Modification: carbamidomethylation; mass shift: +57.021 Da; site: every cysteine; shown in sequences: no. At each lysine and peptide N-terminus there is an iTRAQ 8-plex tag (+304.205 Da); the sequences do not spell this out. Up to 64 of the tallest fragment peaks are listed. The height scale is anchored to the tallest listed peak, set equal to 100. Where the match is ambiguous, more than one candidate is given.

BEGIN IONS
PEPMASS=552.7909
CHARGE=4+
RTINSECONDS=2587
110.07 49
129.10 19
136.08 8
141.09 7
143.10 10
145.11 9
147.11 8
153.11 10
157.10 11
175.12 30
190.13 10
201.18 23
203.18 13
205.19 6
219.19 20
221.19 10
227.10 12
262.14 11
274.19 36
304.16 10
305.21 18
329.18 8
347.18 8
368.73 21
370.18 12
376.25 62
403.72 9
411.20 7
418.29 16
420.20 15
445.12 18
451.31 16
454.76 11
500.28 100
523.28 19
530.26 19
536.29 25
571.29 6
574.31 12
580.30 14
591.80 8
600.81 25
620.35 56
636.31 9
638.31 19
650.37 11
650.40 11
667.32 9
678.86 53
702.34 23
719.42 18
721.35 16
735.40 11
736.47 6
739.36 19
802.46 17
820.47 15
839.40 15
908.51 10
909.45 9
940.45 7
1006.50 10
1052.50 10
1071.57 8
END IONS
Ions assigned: 136.08 (immonium Y) | 175.12 (y1) | 304.16 (y2) | 305.21 (intact tag) | 368.73 (y3 2+) | 376.25 (b1) | 454.76 (y5 2+) | 523.28 (b2) | 536.29 (y6 2+) | 574.31 (b3-CH4SO) | 591.80 (y7-H2O 2+) | 600.81 (y7 2+) | 638.31 (b3) | 678.86 (y9 2+) | 719.42 (y3-NH3) | 721.35 (b4-H2O) | 735.40 (y10 2+) | 739.36 (b4) | 908.51 (y5) | 909.45 (b6) | 1071.57 (y6)
Candidate sequences: {"AM(ox)DTLGVEYGDKER": "very high, 99%"}
Mods: oxidation on M2
Elemental formula: C80[13C]14H154N24[15N]2O32S
Theoretical neutral mass: 2207.1354 Da
Precursor error: -0.4 ppm
Share of listed intensity explained: 37%
Bond coverage: 12 of 13
Protein match: Guanine nucleotide-binding protein G(o) subunit alpha (Gnao1, P59215)
Protein positions: 87-100
Observed mass: 2207.134 Da
Order not shown by the fragments: G10-D11

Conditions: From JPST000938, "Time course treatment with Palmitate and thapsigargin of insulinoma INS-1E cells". The sample under study is from Rattus rattus. Sample details: material: INS-1E insulinoma cells; strain: INS-1E. Proteins were cut into peptides with trypsin. Spectra from LTQ Orbitrap Velos, fragmentation method HCD.